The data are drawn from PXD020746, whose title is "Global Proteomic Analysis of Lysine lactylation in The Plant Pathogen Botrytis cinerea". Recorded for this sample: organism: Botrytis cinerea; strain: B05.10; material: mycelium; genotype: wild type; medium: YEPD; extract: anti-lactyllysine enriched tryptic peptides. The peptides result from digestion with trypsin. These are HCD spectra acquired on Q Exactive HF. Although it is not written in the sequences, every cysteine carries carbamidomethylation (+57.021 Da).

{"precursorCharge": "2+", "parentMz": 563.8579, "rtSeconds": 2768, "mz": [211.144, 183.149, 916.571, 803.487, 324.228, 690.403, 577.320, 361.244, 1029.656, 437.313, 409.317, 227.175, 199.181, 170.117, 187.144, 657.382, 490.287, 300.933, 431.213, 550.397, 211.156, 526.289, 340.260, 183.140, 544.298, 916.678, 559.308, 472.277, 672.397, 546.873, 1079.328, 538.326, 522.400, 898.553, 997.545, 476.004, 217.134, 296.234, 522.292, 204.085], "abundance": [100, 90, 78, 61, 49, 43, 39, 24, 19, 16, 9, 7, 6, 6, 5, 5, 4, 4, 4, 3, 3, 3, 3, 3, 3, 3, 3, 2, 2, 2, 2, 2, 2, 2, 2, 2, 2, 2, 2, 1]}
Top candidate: PLILLSEK[+86.0368]K
Estimated confidence: moderate, 65%
Could also be: PLLLLSEK[+86.0368]K (very low, 25%)
Measured neutral mass: 1125.701 Da
What each peak is for the first candidate:
b2: 211.144
a2: 183.149
y7: 916.571
y6: 803.487
b3: 324.228
y5: 690.403
y4: 577.320
y2: 361.244
y8: 1029.656
b4: 437.313
a4: 409.317
internal LI: 227.175
internal LI-CO: 199.181
y3: 490.287
internal SEK[+86.0368]: 431.213
b5: 550.397
internal LIL: 340.260
internal LSEK[+86.0368]: 544.298
y4-H2O: 559.308
y3-H2O: 472.277
y5-H2O: 672.397
a5: 522.400
y7-H2O: 898.553
a3: 296.234